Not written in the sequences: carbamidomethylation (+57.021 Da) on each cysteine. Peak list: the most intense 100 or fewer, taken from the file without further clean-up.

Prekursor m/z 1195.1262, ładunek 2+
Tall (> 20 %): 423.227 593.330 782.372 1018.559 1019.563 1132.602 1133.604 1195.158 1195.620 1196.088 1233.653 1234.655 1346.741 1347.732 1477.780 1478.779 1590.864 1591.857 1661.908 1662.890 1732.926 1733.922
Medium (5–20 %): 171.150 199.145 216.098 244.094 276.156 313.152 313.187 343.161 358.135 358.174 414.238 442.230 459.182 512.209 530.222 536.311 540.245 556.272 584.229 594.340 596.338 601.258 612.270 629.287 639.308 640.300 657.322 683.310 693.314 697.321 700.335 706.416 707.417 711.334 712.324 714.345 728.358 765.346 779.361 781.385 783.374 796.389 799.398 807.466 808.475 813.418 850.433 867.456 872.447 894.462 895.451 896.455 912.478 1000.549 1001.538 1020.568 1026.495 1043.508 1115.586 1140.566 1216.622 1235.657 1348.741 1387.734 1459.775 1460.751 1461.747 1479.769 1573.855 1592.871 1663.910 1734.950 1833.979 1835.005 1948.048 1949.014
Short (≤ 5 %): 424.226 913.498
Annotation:
171.150: a(2)
199.145: b(2)
216.098: int(NT)
244.094: int(NE)
276.156: y(2)
313.152: int(TNP)
313.187: b(3)
343.161: int(VNE)
358.135: int(NEN)
358.174: int(NTAA)
414.238: a(4)
423.227: y(3)
424.226: y(3) iso1
442.230: b(4)
459.182: int(NENT)
536.311: y(4)
556.272: b(5)
593.330: y(5)
596.338: int(PNTLGI)
639.308: b(6)-H2O
640.300: b(6)-NH3
657.322: b(6)
706.416: y(6)
707.417: y(6) iso1
711.334: b(7)-NH3
728.358: b(7)
781.385: b(8)-H2O
782.372: b(8)-NH3
783.374: b(8)-NH3 iso1
799.398: b(8)
807.466: y(7)
808.475: y(7) iso1
894.462: b(9)-H2O
895.451: b(9)-NH3
896.455: b(9)-NH3 iso1
912.478: b(9)
1000.549: y(9)-H2O
1001.538: y(9)-NH3
1018.559: y(9)
1019.563: y(9) iso1
1020.568: y(9) iso2
1026.495: b(10)-NH3
1043.508: b(10)
1115.586: y(10)-NH3
1132.602: y(10)
1133.604: y(10) iso1
1216.622: y(11)-NH3
1233.653: y(11)
1234.655: y(11) iso1
1235.657: y(11) iso2
1346.741: y(12)
1459.775: y(13)-H2O
1460.751: y(13)-NH3
1461.747: y(13)-NH3 iso1
1477.780: y(13)
1478.779: y(13) iso1
1573.855: y(14)-NH3
1590.864: y(14)
1591.857: y(14) iso1
1592.871: y(14) iso2
1661.908: y(15)
1732.926: y(16)
1733.922: y(16) iso1
1833.979: y(17)
1948.048: y(18)
1949.014: b(19)-H2O
Ranked matches: {"VVNENTAAIMLTNPNTLGIFEK": "99%"}
Modified residues: none
Intensity explained: 77%
Bond coverage: 18 of 21
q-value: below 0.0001
Observed mass: 2388.238 Da
Order not fixed by the main ion series: P14-N15, E21-K22

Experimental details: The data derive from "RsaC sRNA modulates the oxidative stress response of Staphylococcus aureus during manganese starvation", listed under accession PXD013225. Source organism: Staphylococcus aureus. Conditions of this sample: material: cytoplasmic proteins; method: label-free nanoLC-MS/MS. Cleavage enzyme: trypsin.